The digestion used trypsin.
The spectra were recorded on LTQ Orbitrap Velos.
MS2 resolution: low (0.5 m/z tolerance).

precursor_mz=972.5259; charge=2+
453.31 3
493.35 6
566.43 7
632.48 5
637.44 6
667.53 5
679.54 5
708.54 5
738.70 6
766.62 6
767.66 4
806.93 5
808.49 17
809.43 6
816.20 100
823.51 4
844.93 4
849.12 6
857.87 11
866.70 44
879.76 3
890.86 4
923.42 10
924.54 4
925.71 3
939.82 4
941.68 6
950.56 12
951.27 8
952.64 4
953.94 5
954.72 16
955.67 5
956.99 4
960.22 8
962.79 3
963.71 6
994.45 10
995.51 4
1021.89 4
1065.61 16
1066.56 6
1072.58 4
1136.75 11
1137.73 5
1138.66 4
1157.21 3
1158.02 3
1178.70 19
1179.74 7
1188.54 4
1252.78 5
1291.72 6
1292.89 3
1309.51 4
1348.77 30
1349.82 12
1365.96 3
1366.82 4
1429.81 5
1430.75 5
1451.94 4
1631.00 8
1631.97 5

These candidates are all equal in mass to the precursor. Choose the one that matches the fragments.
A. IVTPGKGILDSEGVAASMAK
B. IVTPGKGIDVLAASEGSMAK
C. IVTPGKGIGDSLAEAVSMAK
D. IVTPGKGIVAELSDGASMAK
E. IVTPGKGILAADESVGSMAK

Answer E: IVTPGKGILAADESVGSMAK.

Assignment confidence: 99%
Ions assigned: {"493.35": "y5", "679.54": "y7", "808.49": "y8", "923.42": "y9", "994.45": "y10", "1065.61": "y11", "1178.70": "y12", "1291.72": "y13", "1348.77": "y14", "1631.00": "y17", "816.20": "y17^2", "866.70": "y18^2", "766.62": "b8", "879.76": "b9", "950.56": "b10", "1136.75": "b12", "1451.94": "b15", "963.71": "precursor-H2O^2", "809.43": "y8 isotope", "924.54": "y9 isotope", "995.51": "y10 isotope", "1066.56": "y11 isotope", "1137.73": "b12 isotope", "1179.74": "y12 isotope", "1292.89": "y13 isotope", "1349.82": "y14 isotope", "1631.97": "y17 isotope"}